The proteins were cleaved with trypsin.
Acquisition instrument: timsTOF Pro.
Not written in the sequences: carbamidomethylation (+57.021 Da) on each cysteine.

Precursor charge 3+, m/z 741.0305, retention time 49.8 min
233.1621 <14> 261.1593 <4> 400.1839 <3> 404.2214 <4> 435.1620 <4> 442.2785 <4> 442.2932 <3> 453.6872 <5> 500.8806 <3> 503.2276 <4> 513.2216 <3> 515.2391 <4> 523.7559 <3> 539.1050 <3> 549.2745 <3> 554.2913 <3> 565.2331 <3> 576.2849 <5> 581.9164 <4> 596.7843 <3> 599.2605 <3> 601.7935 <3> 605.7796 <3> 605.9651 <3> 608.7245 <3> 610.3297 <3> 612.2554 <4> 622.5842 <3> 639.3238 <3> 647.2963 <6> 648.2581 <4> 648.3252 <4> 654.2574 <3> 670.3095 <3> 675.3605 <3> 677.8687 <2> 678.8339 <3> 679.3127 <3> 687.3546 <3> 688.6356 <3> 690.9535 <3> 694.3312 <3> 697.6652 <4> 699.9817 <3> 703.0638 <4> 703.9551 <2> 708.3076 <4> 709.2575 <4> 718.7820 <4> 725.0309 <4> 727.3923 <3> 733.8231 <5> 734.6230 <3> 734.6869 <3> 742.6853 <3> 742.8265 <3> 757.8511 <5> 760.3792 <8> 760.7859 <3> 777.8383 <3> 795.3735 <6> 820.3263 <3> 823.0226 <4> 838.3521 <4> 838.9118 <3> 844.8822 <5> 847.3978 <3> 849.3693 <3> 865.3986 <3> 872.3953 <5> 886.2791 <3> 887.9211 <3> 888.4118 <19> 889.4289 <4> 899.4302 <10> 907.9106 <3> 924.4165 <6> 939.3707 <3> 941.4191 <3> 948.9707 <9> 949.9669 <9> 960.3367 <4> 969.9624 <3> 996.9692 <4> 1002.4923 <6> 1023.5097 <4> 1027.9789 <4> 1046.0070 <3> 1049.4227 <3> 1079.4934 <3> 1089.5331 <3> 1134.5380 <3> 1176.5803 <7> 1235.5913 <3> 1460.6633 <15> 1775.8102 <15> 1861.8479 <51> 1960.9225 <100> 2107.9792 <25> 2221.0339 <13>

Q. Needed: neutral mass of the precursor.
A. A neutral mass of 2220.070 Da follows from (m/z − 1.00728) × 3.

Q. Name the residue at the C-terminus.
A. That is lysine (K).

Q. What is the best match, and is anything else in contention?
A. LFVSSVQHM(+15.99)SSIEINEEGAK
Match probability: 0.99

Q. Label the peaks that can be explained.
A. [(233.1621, "a2"), (261.1593, "b2"), (404.2214, "y4"), (515.2391, "y5-H2O"), (647.2963, "y6"), (760.3792, "y7"), (872.3953, "y8-NH3"), (887.9211, "y16 2+"), (889.4289, "y8"), (1002.4923, "y9"), (1046.0070, "y19-NH3 2+"), (1089.5331, "y10"), (1176.5803, "y11"), (1460.6633, "y13"), (1861.8479, "y17"), (1960.9225, "y18"), (2107.9792, "y19")]

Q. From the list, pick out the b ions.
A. b2.

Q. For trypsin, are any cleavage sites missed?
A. No, none.